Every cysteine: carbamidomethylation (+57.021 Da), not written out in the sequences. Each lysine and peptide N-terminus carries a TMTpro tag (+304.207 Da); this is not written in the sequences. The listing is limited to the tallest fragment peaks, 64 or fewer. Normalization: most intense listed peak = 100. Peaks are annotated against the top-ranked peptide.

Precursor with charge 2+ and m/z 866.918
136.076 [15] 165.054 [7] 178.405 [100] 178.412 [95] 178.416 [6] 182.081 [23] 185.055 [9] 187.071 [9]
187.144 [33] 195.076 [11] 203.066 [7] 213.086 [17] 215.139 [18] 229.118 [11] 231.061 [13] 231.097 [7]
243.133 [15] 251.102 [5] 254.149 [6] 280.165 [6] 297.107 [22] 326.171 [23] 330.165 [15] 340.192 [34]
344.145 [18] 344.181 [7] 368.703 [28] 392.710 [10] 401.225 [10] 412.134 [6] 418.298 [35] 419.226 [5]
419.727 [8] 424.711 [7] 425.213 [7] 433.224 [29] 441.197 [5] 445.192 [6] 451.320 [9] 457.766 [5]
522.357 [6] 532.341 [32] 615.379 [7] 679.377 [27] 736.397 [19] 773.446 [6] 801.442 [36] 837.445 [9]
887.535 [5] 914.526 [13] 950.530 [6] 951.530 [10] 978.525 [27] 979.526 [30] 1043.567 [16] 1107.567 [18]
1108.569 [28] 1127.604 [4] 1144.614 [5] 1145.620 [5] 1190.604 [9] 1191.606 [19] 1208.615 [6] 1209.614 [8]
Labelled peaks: 136.076 -> imm. Y | 182.081 -> y1 | 297.107 -> y2 | 326.171 -> internal IET-H2O | 330.165 -> internal TLD | 344.145 -> internal LDD | 344.181 -> internal IET | 412.134 -> y3 | 418.298 -> b1 | 445.192 -> internal TLDD | 532.341 -> b2 | 615.379 -> b3-CH4SO | 679.377 -> b3 | 736.397 -> b4 | 801.442 -> b5-CH4SO | 914.526 -> b6-CH4SO | 950.530 -> a6 | 978.525 -> b6 | 979.526 -> b6 iso1 | 1043.567 -> b7-CH4SO | 1107.567 -> b7 | 1144.614 -> b8-CH4SO | 1145.620 -> b8-CH4SO iso1 | 1190.604 -> b8-H2O | 1208.615 -> b8 | 1209.614 -> b8 iso1
Call: LNM[Oxidation]GEIETLDDY
Probability: 99%
Other candidates: n/a
Chemical formula: C68[13C]7H118N14[15N]2O28S
Intensity explained: 41%
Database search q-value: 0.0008
From protein: GRB10-interacting GYF protein 2 (GIGYF2, Q6Y7W6)
Position in protein: 1288-1299
Precursor neutral mass: 1731.821 Da
Residues the ladder does not order: E5-I6

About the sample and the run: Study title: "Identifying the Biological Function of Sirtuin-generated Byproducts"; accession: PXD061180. Species: Homo sapiens. Experimental condition: strain: HCT116; material: cell lysate; extract: soluble fraction after 48-58 °C heat gradient; multiplexed treatments: water control, O-acetyl-ADP-ribose, ADP-ribose, nicotinamide, NAD, AMP (1 mM each). Digestion protease: trypsin. The instrument in this experiment was Orbitrap Fusion Lumos; ions were fragmented by HCD.